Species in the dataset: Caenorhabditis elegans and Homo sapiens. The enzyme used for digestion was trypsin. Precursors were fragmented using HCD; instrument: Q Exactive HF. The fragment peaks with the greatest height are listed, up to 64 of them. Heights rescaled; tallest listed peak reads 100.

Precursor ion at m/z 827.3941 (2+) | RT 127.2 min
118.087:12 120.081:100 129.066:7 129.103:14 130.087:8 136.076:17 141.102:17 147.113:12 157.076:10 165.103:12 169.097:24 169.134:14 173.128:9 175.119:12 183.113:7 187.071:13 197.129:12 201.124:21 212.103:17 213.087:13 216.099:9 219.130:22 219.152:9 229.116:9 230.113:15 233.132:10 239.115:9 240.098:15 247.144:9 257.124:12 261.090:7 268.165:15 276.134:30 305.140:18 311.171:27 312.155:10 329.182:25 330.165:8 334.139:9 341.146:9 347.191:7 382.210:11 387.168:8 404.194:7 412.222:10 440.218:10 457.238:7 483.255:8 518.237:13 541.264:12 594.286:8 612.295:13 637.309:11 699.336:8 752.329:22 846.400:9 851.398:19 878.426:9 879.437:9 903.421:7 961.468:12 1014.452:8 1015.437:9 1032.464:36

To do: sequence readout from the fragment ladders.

Precursor: m/z 827.3941; charge: 2+; neutral mass: 1652.774 Da.

Take water plus a proton (19.018) as the start and read the y series from the C-terminus:
y1 118.087: +99.069 = V
y2 219.130: +101.043 = T
y3 347.191: +128.061 = Q
Delta mass, final y ion to intact peptide (MH+): 1306.59 = a gap (residues unknown)

b ladder as read from the N-terminus, with a proton (1.007) as the base:
b2 169.097: +168.090 = a gap, perhaps A + P
b3 268.165: +99.068 = V
b4 382.210: +114.045 = N
b5 483.255: +101.045 = T
b6 612.295: +129.040 = E
b7 699.336: +87.041 = S
b8 846.400: +147.064 = F
b9 903.421: +57.021 = G
b10 1032.464: +129.043 = E

The complement of y 347.191 lies 275.13 from b 1032.464: a gap, perhaps F + Q, or K + M(+15.99)

What the steps support is [168.090]VNTESFGE[275.13]QTV; they leave the rest open.

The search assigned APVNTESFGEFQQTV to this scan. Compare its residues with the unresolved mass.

AP weighs 168.090, for the gap of 168.090.
FQ weighs 275.127, for the gap of 275.13.
Calculated mass 1652.768 Da; observed 1652.774 Da.

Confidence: confident, 99%
Ions assigned: 118.087 [y1]; 120.081 [imm F]; 141.102 [a2]; 169.097 [b2]; 169.134 [int. PV-CO]; 187.071 [int. GE]; 197.129 [int. PV]; 201.124 [y2-H2O]; 212.103 [int. QT-H2O]; 216.099 [int. NT]; 219.130 [y2]; 230.113 [int. QT]; 257.124 [int. QQ]; 268.165 [b3]; 276.134 [int. FQ]; 311.171 [int. PVN]; 329.182 [y3-H2O]; 330.165 [y3-NH3]; 334.139 [int. FGE]; 347.191 [y3]; 382.210 [b4]; 404.194 [int. FQQ]; 412.222 [int. PVNT]; 457.238 [y4-H2O]; 483.255 [b5]; 541.264 [int. PVNTE]; 594.286 [b6-H2O]; 612.295 [b6]; 699.336 [b7]; 846.400 [b8]; 903.421 [b9]; 1014.452 [b10-H2O]; 1015.437 [b10-NH3]; 1032.464 [b10]